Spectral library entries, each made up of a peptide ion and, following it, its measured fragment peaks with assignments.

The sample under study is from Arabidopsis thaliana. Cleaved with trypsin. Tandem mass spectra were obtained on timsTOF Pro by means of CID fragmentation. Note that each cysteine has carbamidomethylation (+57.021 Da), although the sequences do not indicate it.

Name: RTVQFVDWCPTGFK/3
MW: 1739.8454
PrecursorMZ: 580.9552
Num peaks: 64
274.118 6
274.126 3
294.184 8 y2
294.193 4
316.687 4 b5++
343.709 4
351.207 16 y3
357.210 4 b6-H2O++
357.233 28 b3
357.703 3 b6-NH3++
374.268 3
376.201 3
403.203 5 internal PTGF
404.184 3
434.259 4
439.710 5 y7-NH3++
440.213 5 y7-NH3++ M+1
452.259 8 y4
457.291 6
467.235 5
477.301 5
485.290 66 b4
506.233 4
506.265 3
531.292 4
531.313 4
532.318 5
532.612 5
548.738 4
549.310 69 y5
551.925 3
578.655 5
582.602 5
588.207 3
604.345 4
604.362 14 a5
604.378 19
606.372 11
615.333 5 b5-NH3
632.363 100 b5
692.322 13 y6-NH3
703.428 11
709.349 60 y6
710.325 5
710.371 4
724.857 5
730.819 4
731.340 4
731.429 32 b6
731.461 6
733.420 6
735.393 3
831.981 5
836.345 4
846.419 4
846.461 58 b7
895.428 54 y7
972.498 3
1010.455 64 y8
1011.425 5
1012.492 9
1032.542 11 b8
1109.504 5
1192.580 3 b9
Confidence in the match: 99%